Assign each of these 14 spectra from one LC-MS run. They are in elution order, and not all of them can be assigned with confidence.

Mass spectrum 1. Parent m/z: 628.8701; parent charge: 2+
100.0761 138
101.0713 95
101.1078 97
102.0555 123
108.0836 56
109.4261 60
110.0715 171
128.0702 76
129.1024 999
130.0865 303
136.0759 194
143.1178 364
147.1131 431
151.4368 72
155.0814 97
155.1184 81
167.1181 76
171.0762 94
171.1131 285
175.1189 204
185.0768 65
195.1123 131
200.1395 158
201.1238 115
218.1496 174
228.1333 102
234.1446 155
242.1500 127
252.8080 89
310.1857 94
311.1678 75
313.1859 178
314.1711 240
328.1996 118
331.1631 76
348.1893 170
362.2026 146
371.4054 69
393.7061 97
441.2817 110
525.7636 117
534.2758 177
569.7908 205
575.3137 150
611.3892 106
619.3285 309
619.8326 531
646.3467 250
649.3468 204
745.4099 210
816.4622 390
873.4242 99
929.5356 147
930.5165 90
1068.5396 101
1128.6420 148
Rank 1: KAQIAVAGGINSK
Posterior probability: 0.99
Calculated mass: 1255.7248 Da | Precursor error: +0.6 ppm | Backbone bonds with an ion: 10 of 12
Annotation:
101.0713 → immonium Q
101.1078 → a1
129.1024 → y1-H2O
130.0865 → y1-NH3
147.1131 → y1
200.1395 → b2
228.1333 → int(VAG)
234.1446 → y2
242.1500 → int(AVA)
310.1857 → b3-H2O
311.1678 → b3-NH3
313.1859 → int(AQI)
328.1996 → b3
331.1631 → y3-NH3
348.1893 → y3
441.2817 → b4
575.3137 → y6
611.3892 → b6
646.3467 → y7
745.4099 → y8
816.4622 → y9
929.5356 → y10
1128.6420 → y12

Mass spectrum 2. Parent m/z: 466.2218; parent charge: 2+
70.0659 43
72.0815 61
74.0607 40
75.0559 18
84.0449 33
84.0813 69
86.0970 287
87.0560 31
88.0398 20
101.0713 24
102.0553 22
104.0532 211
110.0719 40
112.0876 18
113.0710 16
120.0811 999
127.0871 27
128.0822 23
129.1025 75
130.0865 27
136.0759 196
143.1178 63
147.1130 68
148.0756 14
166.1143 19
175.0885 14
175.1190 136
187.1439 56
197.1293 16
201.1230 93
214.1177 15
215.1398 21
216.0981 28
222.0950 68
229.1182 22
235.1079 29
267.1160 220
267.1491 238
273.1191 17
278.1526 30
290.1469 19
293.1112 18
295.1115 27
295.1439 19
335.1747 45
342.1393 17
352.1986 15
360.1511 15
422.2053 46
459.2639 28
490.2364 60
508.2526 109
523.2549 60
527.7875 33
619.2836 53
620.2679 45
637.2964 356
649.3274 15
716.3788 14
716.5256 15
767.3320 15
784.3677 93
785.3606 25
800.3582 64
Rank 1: FFNTSGMK
Posterior probability: 0.99
Calculated mass: 930.4269 Da | Precursor error: +2.3 ppm | Backbone bonds with an ion: 7 of 7 | Protein: Transcriptional regulator, Spx/MgsR family (ANACAC_01156, B0MC65) | Taxon: Anaerostipes caccae
Annotation:
74.0607 → immonium T
84.0813 → immonium K-NH3
87.0560 → immonium N
104.0532 → immonium M
120.0811 → immonium F
129.1025 → y1-H2O
130.0865 → y1-NH3
147.1130 → y1
216.0981 → int(NT)
267.1491 → a2
278.1526 → y2
295.1439 → b2
335.1747 → y3
360.1511 → int(NTSG)
422.2053 → y4
523.2549 → y5
619.2836 → y6-H2O
620.2679 → y6-NH3
637.2964 → y6
784.3677 → y7

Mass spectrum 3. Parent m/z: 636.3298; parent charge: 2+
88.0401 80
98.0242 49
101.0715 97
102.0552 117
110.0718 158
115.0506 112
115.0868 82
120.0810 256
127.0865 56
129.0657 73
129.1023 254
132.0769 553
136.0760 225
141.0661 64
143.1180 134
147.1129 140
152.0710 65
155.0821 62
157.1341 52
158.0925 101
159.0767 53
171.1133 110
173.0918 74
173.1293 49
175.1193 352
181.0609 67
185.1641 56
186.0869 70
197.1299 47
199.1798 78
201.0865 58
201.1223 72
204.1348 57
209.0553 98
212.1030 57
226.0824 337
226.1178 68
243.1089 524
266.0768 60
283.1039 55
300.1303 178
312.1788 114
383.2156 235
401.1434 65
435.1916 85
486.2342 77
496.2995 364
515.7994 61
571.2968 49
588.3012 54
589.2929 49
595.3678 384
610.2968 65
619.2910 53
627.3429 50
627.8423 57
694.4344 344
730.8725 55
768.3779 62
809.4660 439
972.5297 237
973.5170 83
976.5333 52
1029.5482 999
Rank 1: NQGYDVVLAHR
Posterior probability: 0.99
Calculated mass: 1270.6418 Da | Precursor error: +2.5 ppm | Backbone bonds with an ion: 9 of 10 | Protein: ABC transporter, substrate-binding protein, family 3 (ANACAC_02902, B0MHE0) | Taxon: Anaerostipes caccae
Annotation:
88.0401 → immonium D
101.0715 → immonium Q
110.0718 → immonium H
136.0760 → immonium Y
158.0925 → y1-NH3
175.1193 → y1
186.0869 → int(QG)
226.0824 → b2-NH3
243.1089 → b2
283.1039 → b3-NH3
300.1303 → b3
312.1788 → y2
383.2156 → y3
496.2995 → y4
595.3678 → y5
694.4344 → y6
809.4660 → y7
972.5297 → y8
1029.5482 → y9

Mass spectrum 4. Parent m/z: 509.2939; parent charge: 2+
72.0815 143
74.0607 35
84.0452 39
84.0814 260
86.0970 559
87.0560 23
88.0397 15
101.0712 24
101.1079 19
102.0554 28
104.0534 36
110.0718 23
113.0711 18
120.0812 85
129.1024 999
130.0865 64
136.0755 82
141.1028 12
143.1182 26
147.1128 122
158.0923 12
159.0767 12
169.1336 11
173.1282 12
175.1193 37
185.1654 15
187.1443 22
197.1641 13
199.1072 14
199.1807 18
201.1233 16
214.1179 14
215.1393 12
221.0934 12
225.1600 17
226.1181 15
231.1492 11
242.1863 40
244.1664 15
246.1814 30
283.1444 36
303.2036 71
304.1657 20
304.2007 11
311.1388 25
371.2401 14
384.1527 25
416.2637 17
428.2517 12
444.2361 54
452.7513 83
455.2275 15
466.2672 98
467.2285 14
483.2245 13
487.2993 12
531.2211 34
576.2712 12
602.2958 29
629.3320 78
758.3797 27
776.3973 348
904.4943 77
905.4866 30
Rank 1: IKFYYGVK
Posterior probability: 0.99
Calculated mass: 1016.5695 Da | Precursor error: +3.7 ppm | Backbone bonds with an ion: 7 of 7 | Protein: Phosphoglucomutase (ANACAC_02851, B0MH89) | Taxon: Anaerostipes caccae
Annotation:
72.0815 → immonium V
84.0814 → immonium K-NH3
86.0970 → immonium L/I
101.1079 → immonium K
120.0812 → immonium F
129.1024 → y1-H2O
130.0865 → y1-NH3
136.0755 → immonium Y
147.1128 → y1
221.0934 → int(YG)
225.1600 → b2-NH3
242.1863 → b2
246.1814 → y2
283.1444 → int(FY-CO)
303.2036 → y3
311.1388 → int(FY)
444.2361 → y7-NH3++
452.7513 → y7++
466.2672 → y4
483.2245 → int(YYGV)
531.2211 → int(FYYG)
602.2958 → int(KFYY)
629.3320 → y5
776.3973 → y6
904.4943 → y7

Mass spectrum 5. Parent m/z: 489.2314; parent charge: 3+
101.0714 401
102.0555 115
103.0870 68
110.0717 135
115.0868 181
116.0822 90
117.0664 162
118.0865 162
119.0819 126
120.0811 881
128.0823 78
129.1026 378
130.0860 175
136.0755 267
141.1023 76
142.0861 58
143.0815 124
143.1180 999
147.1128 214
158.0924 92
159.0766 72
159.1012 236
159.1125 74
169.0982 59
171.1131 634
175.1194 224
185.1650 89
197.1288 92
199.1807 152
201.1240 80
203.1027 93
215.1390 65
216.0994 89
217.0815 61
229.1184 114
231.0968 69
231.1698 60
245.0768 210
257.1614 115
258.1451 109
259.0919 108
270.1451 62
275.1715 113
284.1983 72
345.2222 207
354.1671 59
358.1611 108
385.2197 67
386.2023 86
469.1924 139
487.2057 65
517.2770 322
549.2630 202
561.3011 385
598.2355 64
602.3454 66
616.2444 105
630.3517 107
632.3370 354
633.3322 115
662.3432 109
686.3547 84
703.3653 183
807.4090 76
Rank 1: EELDEFAAASQQK
Posterior probability: 0.99
Calculated mass: 1464.6733 Da | Precursor error: -0.6 ppm | Backbone bonds with an ion: 8 of 12 | Protein: Acetyl-CoA acetyltransferase (ANACAC_00256, B0M9N4) | Taxon: Anaerostipes caccae
Annotation:
101.0714 → immonium Q
102.0555 → a1
120.0811 → immonium F
129.1026 → y1-H2O
130.0860 → y1-NH3
147.1128 → y1
231.0968 → a2
257.1614 → y2-H2O
258.1451 → y2-NH3
259.0919 → b2
275.1715 → y2
354.1671 → b3-H2O
358.1611 → int(ELD)
385.2197 → y3-H2O
386.2023 → y3-NH3
469.1924 → b4-H2O
487.2057 → b4
561.3011 → y5
598.2355 → b5-H2O
616.2444 → b5
632.3370 → y6
686.3547 → y7-NH3
703.3653 → y7

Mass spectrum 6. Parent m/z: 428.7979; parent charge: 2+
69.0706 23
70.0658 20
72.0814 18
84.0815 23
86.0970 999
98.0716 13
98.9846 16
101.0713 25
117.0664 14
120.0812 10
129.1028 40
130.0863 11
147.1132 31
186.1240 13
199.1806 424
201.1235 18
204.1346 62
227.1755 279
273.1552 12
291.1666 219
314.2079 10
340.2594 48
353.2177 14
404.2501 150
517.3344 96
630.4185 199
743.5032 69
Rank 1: ILLIISGK
Posterior probability: 0.99
Calculated mass: 855.5793 Da | Precursor error: +2.2 ppm | Backbone bonds with an ion: 7 of 7 | Protein: Glucosamine-6-phosphate deaminase (nagB, B0MGE9) | Taxon: Anaerostipes caccae
Annotation:
84.0815 → immonium K-NH3
86.0970 → immonium L/I
129.1028 → y1-H2O
130.0863 → y1-NH3
147.1132 → y1
186.1240 → y2-H2O
199.1806 → a2
201.1235 → int(IS)
204.1346 → y2
227.1755 → b2
273.1552 → y3-H2O
291.1666 → y3
314.2079 → int(IIS)
340.2594 → b3
404.2501 → y4
517.3344 → y5
630.4185 → y6
743.5032 → y7

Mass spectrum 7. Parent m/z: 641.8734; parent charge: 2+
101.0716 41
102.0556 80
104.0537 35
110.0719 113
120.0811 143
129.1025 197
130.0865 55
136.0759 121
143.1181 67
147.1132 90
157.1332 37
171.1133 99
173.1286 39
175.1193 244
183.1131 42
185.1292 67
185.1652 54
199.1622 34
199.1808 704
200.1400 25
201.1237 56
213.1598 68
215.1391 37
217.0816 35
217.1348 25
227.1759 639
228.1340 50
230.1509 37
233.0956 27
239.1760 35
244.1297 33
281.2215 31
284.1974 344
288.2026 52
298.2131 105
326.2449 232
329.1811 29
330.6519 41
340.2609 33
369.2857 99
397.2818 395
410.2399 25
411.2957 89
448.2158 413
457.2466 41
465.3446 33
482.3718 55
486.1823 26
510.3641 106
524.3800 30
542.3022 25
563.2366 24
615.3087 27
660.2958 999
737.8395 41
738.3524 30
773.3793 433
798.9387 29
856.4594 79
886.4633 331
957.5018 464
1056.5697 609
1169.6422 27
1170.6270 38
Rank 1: IIVALLPDTGDR
Posterior probability: 0.99
Calculated mass: 1281.7293 Da | Precursor error: +2.3 ppm | Backbone bonds with an ion: 7 of 11 | Protein: Cysteine synthase (cysK, E6MGQ2) | Taxon: Pseudoramibacter alactolyticus
Annotation:
143.1181 → int(VA-CO)
157.1332 → int(AL-CO)
171.1133 → int(VA)
175.1193 → y1
185.1292 → int(AL)
185.1652 → int(IV-CO)
199.1808 → a2
213.1598 → int(IV)
217.0816 → int(DT)
227.1759 → b2
284.1974 → int(IVA)
298.2131 → int(ALL)
326.2449 → b3
330.6519 → y6++
369.2857 → a4
397.2818 → b4
448.2158 → y4
482.3718 → a5
486.1823 → int(PDTGD)
510.3641 → b5
660.2958 → y6
773.3793 → y7
886.4633 → y8
957.5018 → y9
1056.5697 → y10

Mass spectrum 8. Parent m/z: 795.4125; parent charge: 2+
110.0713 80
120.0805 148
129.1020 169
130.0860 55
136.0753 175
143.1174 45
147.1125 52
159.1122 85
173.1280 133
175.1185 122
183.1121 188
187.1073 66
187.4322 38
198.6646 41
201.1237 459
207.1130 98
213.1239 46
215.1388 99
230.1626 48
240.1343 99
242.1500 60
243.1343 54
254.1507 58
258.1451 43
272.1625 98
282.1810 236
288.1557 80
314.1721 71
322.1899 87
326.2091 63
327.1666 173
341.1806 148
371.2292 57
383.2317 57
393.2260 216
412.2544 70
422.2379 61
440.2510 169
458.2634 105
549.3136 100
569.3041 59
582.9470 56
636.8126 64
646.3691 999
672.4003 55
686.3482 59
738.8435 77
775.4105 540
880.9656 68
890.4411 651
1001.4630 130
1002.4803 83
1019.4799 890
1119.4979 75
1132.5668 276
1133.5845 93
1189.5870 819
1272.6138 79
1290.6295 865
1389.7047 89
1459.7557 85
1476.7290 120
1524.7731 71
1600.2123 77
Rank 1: ISVTGLEDEPGVAFR
Posterior probability: 0.99
Calculated mass: 1588.8097 Da | Precursor error: +0.5 ppm | Backbone bonds with an ion: 13 of 14 | Protein: Aspartokinase (ANACAC_03244, B0MH07) | Taxon: Anaerostipes caccae
Annotation:
120.0805 → immonium F
159.1122 → int(SV-CO)
173.1280 → a2
175.1185 → y1
183.1121 → b2-H2O
187.1073 → int(SV)
201.1237 → b2
215.1388 → int(LE-CO)
240.1343 → int(VTG-H2O)
243.1343 → int(LE)
254.1507 → int(PGV)
258.1451 → int(VTG)
272.1625 → int(TGL)
282.1810 → b3-H2O
288.1557 → int(SVT)
322.1899 → y2
371.2292 → int(VTGL)
383.2317 → b4-H2O
393.2260 → y3
440.2510 → b5-H2O
458.2634 → b5
549.3136 → y5
636.8126 → y12-H2O++
646.3691 → y6
686.3482 → y13-H2O++
775.4105 → y7
890.4411 → y8
1001.4630 → y9-H2O
1019.4799 → y9
1132.5668 → y10
1189.5870 → y11
1272.6138 → y12-H2O
1290.6295 → y12
1389.7047 → y13
1476.7290 → y14

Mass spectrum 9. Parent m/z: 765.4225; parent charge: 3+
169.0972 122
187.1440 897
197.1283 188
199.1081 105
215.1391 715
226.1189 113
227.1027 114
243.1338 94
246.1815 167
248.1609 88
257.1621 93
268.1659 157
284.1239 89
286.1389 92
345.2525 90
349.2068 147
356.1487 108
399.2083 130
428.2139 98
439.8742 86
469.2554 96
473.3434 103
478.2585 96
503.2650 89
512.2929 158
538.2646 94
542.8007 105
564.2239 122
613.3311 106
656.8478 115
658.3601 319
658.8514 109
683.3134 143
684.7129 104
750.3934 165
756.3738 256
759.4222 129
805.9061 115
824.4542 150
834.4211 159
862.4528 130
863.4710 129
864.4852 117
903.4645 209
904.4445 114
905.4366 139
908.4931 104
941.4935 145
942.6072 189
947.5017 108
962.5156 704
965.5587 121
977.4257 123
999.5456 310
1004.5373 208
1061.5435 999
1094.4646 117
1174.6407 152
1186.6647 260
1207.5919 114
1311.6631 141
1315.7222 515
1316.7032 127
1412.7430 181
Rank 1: EIKPAVMITHIGGIDAVAETTK
Posterior probability: 0.99
Calculated mass: 2293.2352 Da | Precursor error: +4.6 ppm | Backbone bonds with an ion: 11 of 21 | Protein: GroES-like protein (ANACAC_00867, B0MBE0) | Taxon: Anaerostipes caccae
Annotation:
215.1391 → a2
243.1338 → b2
248.1609 → y2
268.1659 → int(PAV)
286.1389 → int(GID)
349.2068 → y3
399.2083 → int(PAVM)
478.2585 → y4
512.2929 → int(PAVMI)
684.7129 → y20+++
759.4222 → prec-H2O+++
834.4211 → y8
864.4852 → b8-H2O
947.5017 → y9
962.5156 → y19++
965.5587 → b9-H2O
1004.5373 → y10
1061.5435 → y11
1174.6407 → y12
1412.7430 → y14

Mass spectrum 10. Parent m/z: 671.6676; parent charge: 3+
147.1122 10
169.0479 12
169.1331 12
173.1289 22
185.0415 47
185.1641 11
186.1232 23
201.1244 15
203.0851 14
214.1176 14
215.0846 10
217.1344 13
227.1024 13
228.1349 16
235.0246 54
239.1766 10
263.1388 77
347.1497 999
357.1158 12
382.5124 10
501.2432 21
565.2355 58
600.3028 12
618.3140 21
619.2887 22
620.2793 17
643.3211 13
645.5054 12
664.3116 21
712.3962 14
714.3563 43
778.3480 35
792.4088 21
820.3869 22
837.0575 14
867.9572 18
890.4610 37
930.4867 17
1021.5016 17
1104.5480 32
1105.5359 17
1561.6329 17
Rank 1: KLSADIFDMTLNVGDM[Oxidation]AR
Posterior probability: 0.90
Calculated mass: 2011.9707 Da | Precursor error: +5.1 ppm | Backbone bonds with an ion: 5 of 17 | Protein: Dihydroorotate dehydrogenase B (NAD(+)), electron transfer subunit (pyrK, B0MGR0) | Taxon: Anaerostipes caccae
Annotation:
501.2432 → y5-CH4SO
565.2355 → y5
618.3140 → b11++
664.3116 → y6
714.3563 → y7-CH4SO
778.3480 → y7
890.4610 → b8
1021.5016 → b9
1104.5480 → b10-H2O
1105.5359 → b10-NH3

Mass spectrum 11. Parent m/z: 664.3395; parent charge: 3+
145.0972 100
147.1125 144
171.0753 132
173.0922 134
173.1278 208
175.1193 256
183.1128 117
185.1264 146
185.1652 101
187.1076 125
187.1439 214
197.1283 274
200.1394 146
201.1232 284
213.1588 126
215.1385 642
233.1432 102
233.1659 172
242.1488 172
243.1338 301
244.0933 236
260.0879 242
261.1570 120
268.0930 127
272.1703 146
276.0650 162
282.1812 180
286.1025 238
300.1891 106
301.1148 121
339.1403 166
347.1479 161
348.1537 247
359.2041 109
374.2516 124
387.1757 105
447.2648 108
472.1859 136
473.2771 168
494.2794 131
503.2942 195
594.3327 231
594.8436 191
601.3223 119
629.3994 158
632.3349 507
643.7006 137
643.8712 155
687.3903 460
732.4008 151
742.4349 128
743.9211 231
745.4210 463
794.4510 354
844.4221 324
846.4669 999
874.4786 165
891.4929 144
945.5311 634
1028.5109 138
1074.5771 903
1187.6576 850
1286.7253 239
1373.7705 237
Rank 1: GADC[Carbamidomethyl]TISVLEVTLEEAKR
Posterior probability: 0.90
Calculated mass: 1990.0041 Da | Precursor error: -3.7 ppm | Backbone bonds with an ion: 14 of 17 | Protein: Glucose-1-phosphate adenylyltransferase (glgC, B0M9W0) | Taxon: Anaerostipes caccae
Annotation:
173.1278 → int(IS-CO)
175.1193 → y1
183.1128 → int(IS-H2O)
185.1652 → int(VL-CO)
187.1076 → int(SV)
187.1439 → int(TI-CO)
197.1283 → int(TI-H2O)
200.1394 → int(AK)
201.1232 → int(IS)
213.1588 → int(VL)
215.1385 → int(TI)
243.1338 → int(LE)
244.0933 → b3
276.0650 → int(DC[Carbamidomethyl])
374.2516 → y3
473.2771 → y8++
503.2942 → y4
594.3327 → y10++
632.3349 → y5
643.8712 → y11++
687.3903 → y12++
743.9211 → y13++
745.4210 → y6
794.4510 → y14++
846.4669 → y7
874.4786 → y15++
945.5311 → y8
1074.5771 → y9
1187.6576 → y10
1286.7253 → y11
1373.7705 → y12

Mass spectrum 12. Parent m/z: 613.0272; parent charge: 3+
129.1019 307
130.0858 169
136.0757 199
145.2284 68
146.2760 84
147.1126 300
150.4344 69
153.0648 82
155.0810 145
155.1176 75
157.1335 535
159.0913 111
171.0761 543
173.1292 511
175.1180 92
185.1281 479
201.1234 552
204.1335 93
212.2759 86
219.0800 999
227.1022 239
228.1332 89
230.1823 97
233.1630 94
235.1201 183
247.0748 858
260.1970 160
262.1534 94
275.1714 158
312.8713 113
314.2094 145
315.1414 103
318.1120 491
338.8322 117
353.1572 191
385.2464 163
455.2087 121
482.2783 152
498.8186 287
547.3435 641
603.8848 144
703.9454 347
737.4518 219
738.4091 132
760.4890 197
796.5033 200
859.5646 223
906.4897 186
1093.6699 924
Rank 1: DMALSILPHLLVTSAKK
Posterior probability: 0.99
Calculated mass: 1836.0543 Da | Precursor error: +3.0 ppm | Backbone bonds with an ion: 8 of 16 | Protein: Threonine synthase (thrC, B0MBY8) | Taxon: Anaerostipes caccae
Annotation:
129.1019 → y1-H2O
130.0858 → y1-NH3
147.1126 → y1
157.1335 → int(AL-CO)
173.1292 → int(LS-CO)
185.1281 → int(AL)
201.1234 → int(LS)
219.0800 → a2
235.1201 → int(PH)
247.0748 → b2
314.2094 → int(LSI)
318.1120 → b3
385.2464 → int(ALSI)
498.8186 → y9++
547.3435 → y10++
603.8848 → y11++
703.9454 → y13++
760.4890 → y14++
859.5646 → y8
1093.6699 → y10

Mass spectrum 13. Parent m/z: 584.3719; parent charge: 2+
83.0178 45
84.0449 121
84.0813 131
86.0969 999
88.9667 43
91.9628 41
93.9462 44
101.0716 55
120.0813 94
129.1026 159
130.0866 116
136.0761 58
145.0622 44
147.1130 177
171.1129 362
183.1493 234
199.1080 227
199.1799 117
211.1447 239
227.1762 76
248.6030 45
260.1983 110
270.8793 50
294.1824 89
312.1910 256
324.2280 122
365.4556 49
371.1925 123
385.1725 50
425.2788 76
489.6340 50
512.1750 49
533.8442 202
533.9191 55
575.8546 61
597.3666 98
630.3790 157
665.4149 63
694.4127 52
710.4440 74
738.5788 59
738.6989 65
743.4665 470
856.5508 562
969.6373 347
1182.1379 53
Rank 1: TPLLIEQLLK
Posterior probability: 0.99
Calculated mass: 1166.7275 Da | Precursor error: +1.5 ppm | Backbone bonds with an ion: 7 of 9 | Protein: Acetyltransferase, GNAT family (ANACAC_03730, B0MJB8) | Taxon: Anaerostipes caccae
Annotation:
84.0449 → immonium E-H2O
84.0813 → immonium K-NH3
86.0969 → immonium L/I
101.0716 → immonium Q
129.1026 → y1-H2O
130.0866 → y1-NH3
147.1130 → y1
171.1129 → a2
183.1493 → int(PL-CO)
199.1080 → b2
199.1799 → int(LL-CO)
211.1447 → int(PL)
227.1762 → int(LL)
260.1983 → y2
294.1824 → b3-H2O
312.1910 → b3
324.2280 → int(PLL)
371.1925 → int(IEQ)
425.2788 → b4
533.8442 → y9++
575.8546 → prec-NH3++
630.3790 → y5
694.4127 → int(PLLIEQ)
743.4665 → y6
856.5508 → y7
969.6373 → y8

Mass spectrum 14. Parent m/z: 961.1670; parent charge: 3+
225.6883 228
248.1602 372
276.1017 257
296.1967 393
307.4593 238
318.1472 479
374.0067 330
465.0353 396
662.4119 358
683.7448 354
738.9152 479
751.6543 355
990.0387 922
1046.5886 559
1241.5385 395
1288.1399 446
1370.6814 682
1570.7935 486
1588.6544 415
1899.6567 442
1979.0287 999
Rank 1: TANDAGM[Oxidation]IIPVVITVFQDHSFTFITK
Posterior probability: 0.60
Close rivals: something else (0.40)
Annotation:
248.1602 → y2
276.1017 → int(AGM[Oxidation])
296.1967 → int(PVV)
318.1472 → int(GM[Oxidation]I)
990.0387 → y17++
1046.5886 → y18++
1370.6814 → y11
1570.7935 → y13

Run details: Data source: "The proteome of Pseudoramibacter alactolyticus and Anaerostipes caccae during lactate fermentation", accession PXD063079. Organisms in this study: Anaerostipes caccae and Pseudoramibacter alactolyticus. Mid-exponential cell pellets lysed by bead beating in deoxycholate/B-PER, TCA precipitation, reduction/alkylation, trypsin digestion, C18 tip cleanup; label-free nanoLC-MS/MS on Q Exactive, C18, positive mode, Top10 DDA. Conditions of this sample: material: cells; time: mid-exponential phase. Digestion: trypsin. MS instrument: Q Exactive | fragmentation: HCD.